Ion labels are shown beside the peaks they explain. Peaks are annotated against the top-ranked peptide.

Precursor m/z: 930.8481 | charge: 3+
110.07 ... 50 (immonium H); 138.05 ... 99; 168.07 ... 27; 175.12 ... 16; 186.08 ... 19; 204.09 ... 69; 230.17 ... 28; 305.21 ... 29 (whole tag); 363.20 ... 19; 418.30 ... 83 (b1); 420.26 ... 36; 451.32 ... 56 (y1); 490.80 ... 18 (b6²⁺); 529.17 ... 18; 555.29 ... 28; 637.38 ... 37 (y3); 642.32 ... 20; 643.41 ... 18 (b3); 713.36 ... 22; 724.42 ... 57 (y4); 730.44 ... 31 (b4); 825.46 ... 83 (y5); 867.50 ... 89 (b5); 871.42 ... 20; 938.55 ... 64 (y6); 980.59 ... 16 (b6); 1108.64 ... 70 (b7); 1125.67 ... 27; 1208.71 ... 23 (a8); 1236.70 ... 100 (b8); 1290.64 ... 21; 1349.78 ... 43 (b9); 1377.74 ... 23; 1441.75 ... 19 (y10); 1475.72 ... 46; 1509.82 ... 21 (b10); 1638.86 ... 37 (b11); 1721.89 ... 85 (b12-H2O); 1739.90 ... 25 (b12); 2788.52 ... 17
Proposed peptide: (+304.21)-IPQSHIQQIC(+57.02)ETILTSGEK(+304.21), firm, 99%
Precursor error: -0.6 ppm
Intensity explained: 65%
Backbone bonds with an ion: 16 of 18
Neutral mass: 2789.522 Da
Residues the ladder does not order: P2-Q3, G17-E18

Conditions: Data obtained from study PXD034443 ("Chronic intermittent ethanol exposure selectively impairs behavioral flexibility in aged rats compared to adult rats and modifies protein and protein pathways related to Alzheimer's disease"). In terms of species, the sample is from Rattus norvegicus. Experimental condition: material: hippocampus; time: aged (70 weeks old at start); extract: phosphopeptide enrichment; tmt mix: ethanol gavage and water gavage rats; fraction: 11. Protein digestion was performed with trypsin. Run on Q Exactive HF.